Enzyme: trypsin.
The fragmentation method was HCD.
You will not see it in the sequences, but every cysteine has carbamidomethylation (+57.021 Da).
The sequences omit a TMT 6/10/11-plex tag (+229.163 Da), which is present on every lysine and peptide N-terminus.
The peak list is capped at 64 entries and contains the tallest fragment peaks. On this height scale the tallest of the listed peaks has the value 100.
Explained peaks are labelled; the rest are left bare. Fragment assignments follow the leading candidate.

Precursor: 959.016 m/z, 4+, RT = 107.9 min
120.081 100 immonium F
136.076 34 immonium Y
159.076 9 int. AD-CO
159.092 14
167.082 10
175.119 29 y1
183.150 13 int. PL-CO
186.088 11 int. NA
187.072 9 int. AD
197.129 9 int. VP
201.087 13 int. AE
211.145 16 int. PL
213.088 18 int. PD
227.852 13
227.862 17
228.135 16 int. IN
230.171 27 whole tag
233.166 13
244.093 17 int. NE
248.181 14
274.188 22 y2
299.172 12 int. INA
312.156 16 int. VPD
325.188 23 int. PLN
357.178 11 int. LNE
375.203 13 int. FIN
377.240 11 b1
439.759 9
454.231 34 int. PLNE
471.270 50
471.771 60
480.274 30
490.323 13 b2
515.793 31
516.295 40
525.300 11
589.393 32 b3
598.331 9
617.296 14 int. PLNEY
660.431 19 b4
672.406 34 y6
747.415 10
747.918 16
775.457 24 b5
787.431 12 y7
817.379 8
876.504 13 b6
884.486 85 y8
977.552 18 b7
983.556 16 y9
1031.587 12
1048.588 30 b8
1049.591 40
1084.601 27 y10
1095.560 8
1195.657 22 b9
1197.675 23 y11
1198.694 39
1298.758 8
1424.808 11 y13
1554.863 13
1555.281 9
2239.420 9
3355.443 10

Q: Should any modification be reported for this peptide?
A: None to report.

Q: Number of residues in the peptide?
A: The peptide is 33 residues long.

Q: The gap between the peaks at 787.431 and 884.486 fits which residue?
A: For a gap of 97.055, the match is proline (P), with residue mass 97.053.

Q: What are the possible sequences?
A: FLVADTTAFINAVPLNEYAEQVLTVPDVVAEVR (0.99)